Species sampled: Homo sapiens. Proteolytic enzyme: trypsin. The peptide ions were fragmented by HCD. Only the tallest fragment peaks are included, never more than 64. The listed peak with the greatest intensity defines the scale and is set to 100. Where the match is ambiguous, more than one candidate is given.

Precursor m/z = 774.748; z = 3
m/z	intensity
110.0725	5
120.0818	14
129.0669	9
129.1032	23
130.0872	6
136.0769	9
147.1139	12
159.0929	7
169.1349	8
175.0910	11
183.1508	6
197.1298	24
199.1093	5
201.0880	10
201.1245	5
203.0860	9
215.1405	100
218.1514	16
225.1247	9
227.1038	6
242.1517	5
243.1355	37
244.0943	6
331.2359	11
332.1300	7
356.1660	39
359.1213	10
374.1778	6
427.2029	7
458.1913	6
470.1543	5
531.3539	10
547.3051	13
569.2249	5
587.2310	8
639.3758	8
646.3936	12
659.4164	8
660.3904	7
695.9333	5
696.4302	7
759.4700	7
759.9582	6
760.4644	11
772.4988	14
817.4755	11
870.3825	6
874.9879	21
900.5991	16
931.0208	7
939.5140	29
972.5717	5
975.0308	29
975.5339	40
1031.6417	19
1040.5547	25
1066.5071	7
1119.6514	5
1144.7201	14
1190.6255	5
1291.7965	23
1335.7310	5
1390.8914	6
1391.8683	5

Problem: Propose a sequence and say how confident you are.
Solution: EIMAEDDQVFLMKLQSLLAK
Confidence in the match: 99%
Other possibilities: none

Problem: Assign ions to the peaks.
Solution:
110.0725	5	?
120.0818	14	immonium F
129.0669	9	?
129.1032	23	y1-H2O
130.0872	6	y1-NH3
136.0769	9	?
147.1139	12	y1
159.0929	7	?
169.1349	8	?
175.0910	11	int. MA-CO
183.1508	6	?
197.1298	24	?
199.1093	5	?
201.0880	10	int. AE
201.1245	5	y2-NH3
203.0860	9	int. MA
215.1405	100	a2
218.1514	16	y2
225.1247	9	b2-H2O
227.1038	6	?
242.1517	5	int. LQ
243.1355	37	b2
244.0943	6	int. DQ
331.2359	11	y3
332.1300	7	int. MAE
356.1660	39	b3-H2O
359.1213	10	int. DDQ
374.1778	6	b3
427.2029	7	b4-H2O
458.1913	6	int. DDQV
470.1543	5	?
531.3539	10	y5
547.3051	13	?
569.2249	5	?
587.2310	8	?
639.3758	8	?
646.3936	12	y11^2
659.4164	8	y6
660.3904	7	?
695.9333	5	y12^2
696.4302	7	y12^2 isotope
759.4700	7	?
759.9582	6	y13^2
760.4644	11	y13^2 isotope
772.4988	14	y7
817.4755	11	y14^2
870.3825	6	?
874.9879	21	y15^2
900.5991	16	y8
931.0208	7	?
939.5140	29	y16^2
972.5717	5	?
975.0308	29	y17^2
975.5339	40	y17^2 isotope
1031.6417	19	y9
1040.5547	25	y18^2
1066.5071	7	?
1119.6514	5	?
1144.7201	14	y10
1190.6255	5	?
1291.7965	23	y11
1335.7310	5	?
1390.8914	6	?
1391.8683	5	?

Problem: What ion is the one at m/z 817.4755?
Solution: The peak at m/z 817.4755 is y14^2: the last 14 residues (DQVFLMKLQSLLAK), charge 2+.

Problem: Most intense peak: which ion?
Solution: You are looking at a2 at m/z 215.1405, which corresponds to the first 2 residues (EI), charge 1+, minus CO.